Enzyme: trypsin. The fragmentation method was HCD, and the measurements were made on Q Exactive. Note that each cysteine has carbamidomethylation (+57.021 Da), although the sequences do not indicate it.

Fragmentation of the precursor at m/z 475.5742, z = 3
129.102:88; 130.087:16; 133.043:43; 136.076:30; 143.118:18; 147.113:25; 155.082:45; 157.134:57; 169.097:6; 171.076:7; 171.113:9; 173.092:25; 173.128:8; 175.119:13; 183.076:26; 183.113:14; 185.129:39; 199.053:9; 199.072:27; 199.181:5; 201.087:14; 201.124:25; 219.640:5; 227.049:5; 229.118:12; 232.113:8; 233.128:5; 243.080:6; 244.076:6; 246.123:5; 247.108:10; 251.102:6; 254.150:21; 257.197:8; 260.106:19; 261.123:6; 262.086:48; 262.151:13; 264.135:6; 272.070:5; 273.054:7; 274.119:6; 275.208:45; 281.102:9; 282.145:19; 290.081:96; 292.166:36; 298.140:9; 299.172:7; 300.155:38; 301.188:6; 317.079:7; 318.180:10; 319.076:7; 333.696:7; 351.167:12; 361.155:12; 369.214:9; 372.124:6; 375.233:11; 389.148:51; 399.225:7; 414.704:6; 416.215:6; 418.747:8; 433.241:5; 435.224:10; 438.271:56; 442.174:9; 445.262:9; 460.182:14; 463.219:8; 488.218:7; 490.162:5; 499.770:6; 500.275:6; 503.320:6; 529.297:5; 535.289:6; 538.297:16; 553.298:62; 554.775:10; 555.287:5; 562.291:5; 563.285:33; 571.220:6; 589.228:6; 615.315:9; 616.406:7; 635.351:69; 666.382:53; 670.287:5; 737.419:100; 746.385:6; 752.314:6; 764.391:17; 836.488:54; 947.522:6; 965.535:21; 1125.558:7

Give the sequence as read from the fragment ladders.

Neutral mass 1423.701 Da (precursor m/z 475.5742, 3+).

In the y series, reading runs from the C-terminus and begins at water plus a proton (19.018):
y1 147.113: +128.095 = K
y2 275.208: +128.095 = K
y3 438.271: +163.063 = Y
y4 553.298: +115.027 = D
y5 666.382: +113.084 = L/I
y6 737.419: +71.037 = A
y7 836.488: +99.069 = V
y8 965.535: +129.047 = E
y9 1125.558: +160.023 = C(+57.02)
End of the y ladder to MH+: 299.15 = a gap that could be L/I + W

b ladder (N-terminus first), start = proton (1.007):
b2 201.087: +200.080 = a gap that could be A + E
b3 300.155: +99.068 = V
b4 460.182: +160.027 = C(+57.02)
b5 589.228: +129.046 = E

Combined: [gap 200.080]VCEVALDYKK. These steps give only the mass of each gap. Mass does not tell L from I, so L stands for either.

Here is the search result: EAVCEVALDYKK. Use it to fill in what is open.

200.080 Da is EA, whose residues add up to 200.080.
Whole peptide: calculated 1423.702 Da, measured 1423.701.

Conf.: 99%
Assigned peaks: 737.419: y(6), 129.102: y(1)-H2O, 553.298: y(4), 438.271: y(3), 836.488: y(7), 666.382: y(5), 389.148: internal VCE, 275.208: y(2), 133.043: imm C(cam), 300.155: b(3), 563.285: y(9)(2+), 136.076: imm Y, 183.076: b(2)-H2O, 147.113: y(1), 173.092: a(2), 965.535: y(8), 282.145: b(3)-H2O, 130.087: y(1)-NH3, 201.087: b(2), 460.182: b(4), 554.775: y(9)-NH3(2+), 369.214: y(6)(2+), 442.174: b(4)-H2O, 463.219: internal ALDY, 257.197: y(2)-H2O, 418.747: y(7)(2+), 1125.558: y(9), 399.225: internal VALD, 333.696: y(5)(2+), 488.218: internal VCEV, 947.522: y(8)-H2O, 535.289: y(4)-H2O, 589.228: b(5), 571.220: b(5)-H2O, 670.287: b(6)-H2O, 219.640: y(3)(2+)
Apparently also in the isolation window: ALEPYISR (2+), giving 175.119: y(1), 185.129: b(2), 262.151: y(2), 375.233: y(3), 538.297: y(4), 635.351: y(5), 764.391: y(6)